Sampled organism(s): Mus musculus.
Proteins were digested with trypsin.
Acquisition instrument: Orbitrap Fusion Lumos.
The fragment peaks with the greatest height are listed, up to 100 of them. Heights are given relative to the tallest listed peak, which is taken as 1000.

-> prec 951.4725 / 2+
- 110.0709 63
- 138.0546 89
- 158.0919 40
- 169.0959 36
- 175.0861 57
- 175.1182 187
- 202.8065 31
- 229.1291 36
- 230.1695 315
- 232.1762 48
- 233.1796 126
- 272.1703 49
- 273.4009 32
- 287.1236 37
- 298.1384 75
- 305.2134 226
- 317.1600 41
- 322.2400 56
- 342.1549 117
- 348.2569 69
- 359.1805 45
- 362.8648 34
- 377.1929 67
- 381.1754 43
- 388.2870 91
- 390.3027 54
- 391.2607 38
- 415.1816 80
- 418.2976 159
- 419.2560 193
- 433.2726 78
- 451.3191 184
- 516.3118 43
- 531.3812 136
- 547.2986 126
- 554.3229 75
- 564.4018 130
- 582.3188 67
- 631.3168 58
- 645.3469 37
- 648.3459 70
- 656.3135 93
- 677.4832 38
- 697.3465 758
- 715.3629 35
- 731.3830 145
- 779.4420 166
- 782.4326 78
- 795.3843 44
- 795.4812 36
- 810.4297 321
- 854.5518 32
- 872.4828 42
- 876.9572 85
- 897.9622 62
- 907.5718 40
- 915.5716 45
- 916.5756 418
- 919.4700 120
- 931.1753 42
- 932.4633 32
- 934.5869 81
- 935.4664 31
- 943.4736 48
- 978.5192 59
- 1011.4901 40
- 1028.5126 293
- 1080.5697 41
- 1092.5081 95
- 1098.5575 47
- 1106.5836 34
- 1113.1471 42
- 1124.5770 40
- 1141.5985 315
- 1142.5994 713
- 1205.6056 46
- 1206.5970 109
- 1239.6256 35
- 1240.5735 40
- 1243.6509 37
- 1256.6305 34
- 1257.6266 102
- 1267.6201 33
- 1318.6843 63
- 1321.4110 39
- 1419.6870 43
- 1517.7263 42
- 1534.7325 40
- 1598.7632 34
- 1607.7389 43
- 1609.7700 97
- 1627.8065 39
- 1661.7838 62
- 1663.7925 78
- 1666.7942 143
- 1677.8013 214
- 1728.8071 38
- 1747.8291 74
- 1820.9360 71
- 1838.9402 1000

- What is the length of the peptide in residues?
  The peptide has 13 residues.

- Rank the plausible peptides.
  [TMTpro]-NYDIPAEM[Oxidation]TGLW[Oxidation]R - 90%

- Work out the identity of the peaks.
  [(158.0919, "y1-NH3"), (175.1182, "y1"), (298.1384, "int PAE"), (305.2134, "intact tag"), (359.1805, "y2-H2O"), (377.1929, "y2"), (391.2607, "a1"), (419.2560, "b1"), (547.2986, "y4"), (554.3229, "a2"), (582.3188, "b2"), (631.3168, "y5-NH3"), (648.3459, "y5"), (697.3465, "b3"), (731.3830, "y6-CH4SO"), (782.4326, "a4"), (795.3843, "y6"), (810.4297, "b4"), (919.4700, "parent-CH4SO²⁺"), (978.5192, "b6"), (1028.5126, "y9-CH4SO"), (1092.5081, "y9"), (1141.5985, "y10-CH4SO"), (1205.6056, "y10"), (1256.6305, "y11-CH4SO"), (1419.6870, "y12-CH4SO")]

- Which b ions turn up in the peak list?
  b1, b2, b3, b4 and b6.

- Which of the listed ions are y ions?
  y1, y2, y4, y5, y6, y9 and y10.

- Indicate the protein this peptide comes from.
  Chloride intracellular channel protein 5 (Clic5, Q8BXK9), residues 204 to 216.

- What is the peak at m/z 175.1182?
  m/z 175.1182: y1, the last residue (R), charge 1+.